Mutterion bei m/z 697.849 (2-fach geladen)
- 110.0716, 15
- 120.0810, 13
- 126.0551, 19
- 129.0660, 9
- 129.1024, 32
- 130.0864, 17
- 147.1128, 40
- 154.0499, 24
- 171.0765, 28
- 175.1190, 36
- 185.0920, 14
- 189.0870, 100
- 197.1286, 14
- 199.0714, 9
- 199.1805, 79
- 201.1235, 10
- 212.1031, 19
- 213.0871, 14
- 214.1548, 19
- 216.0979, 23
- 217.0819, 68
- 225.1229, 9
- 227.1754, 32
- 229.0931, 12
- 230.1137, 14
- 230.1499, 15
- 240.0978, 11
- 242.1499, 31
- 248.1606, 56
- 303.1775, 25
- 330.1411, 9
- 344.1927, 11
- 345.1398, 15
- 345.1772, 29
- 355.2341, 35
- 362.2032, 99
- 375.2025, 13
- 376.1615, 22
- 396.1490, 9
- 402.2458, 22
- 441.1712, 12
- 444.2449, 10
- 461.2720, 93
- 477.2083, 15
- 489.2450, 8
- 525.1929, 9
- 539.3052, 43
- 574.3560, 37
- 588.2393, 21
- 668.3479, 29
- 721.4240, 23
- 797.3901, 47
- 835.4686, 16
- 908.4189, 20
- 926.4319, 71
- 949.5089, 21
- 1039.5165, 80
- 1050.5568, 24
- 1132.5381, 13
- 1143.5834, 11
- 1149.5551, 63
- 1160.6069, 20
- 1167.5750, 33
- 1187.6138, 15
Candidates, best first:
* SEQTNNFIVNTK, high
Elemental formula: C59H95N17O22
Matched intensity: 45%
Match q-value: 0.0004
Precursor neutral mass: 1393.683 Da
Order not shown by the fragments: S1-E2
Matched peaks: 147.1128 = y1; 248.1606 = y2; 362.2032 = y3; 461.2720 = y4; 574.3560 = y5; 721.4240 = y6; 835.4686 = y7; 949.5089 = y8; 1050.5568 = y9; 217.0819 = b2; 345.1398 = b3; 129.1024 = y1-18; 130.0864 = y1-17; 230.1499 = y2-18; 344.1927 = y3-18; 345.1772 = y3-17; 444.2449 = y4-17; 1160.6069 = y10-18; 199.0714 = b2-18; 189.0870 = a2; 330.1411 = internal TNN; 375.2025 = internal NFI; 376.1615 = internal NNF; 477.2083 = internal TNNF; 489.2450 = internal NNFI; 120.0810 = immonium F

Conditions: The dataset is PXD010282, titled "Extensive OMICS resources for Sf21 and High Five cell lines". The study covers Spodoptera frugiperda and Trichoplusia ni. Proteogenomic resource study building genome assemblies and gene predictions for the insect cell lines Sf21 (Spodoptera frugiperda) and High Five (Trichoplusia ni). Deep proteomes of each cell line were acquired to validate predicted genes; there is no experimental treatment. Proteolysis: trypsin. Processing: isotope clusters collapsed and converted to charge 1; other peaks left as measured.